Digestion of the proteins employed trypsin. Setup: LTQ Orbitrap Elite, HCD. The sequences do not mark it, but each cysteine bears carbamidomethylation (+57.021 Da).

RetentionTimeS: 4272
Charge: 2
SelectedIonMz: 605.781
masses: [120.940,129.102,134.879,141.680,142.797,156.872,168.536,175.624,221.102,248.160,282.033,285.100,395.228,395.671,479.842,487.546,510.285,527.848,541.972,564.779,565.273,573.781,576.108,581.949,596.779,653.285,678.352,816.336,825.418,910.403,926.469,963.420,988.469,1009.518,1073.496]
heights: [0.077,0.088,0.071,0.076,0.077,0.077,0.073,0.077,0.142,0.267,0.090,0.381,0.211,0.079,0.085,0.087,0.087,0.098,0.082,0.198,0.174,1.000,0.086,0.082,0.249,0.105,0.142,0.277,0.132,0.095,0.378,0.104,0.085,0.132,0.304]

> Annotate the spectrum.
248.160 is y2 +TK, 395.228 is y3 +F, 678.352 is y6 +GPE, 825.418 is y7 +F, 926.469 is y8 +T, 1073.496 is y9 +M[Oxidation], 285.100 is b2 +HM[Oxidation], 816.336 is b7, 963.420 is b8 +F, 129.102 is y1-18, 221.102 is b2-64, 573.781 is parent-64^2, 596.779 is parent-18^2

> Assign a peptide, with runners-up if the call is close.
  HM[Oxidation]TFGPEFTK, 0.99

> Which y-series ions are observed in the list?
y2, y3, y6, y7, y8 and y9.

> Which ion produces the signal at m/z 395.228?
m/z 395.228 is identified as y3, representing the last 3 residues (FTK), charge 1+.

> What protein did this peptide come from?
Prohibitin-1 (PHB1, P40961), residues 174 to 183.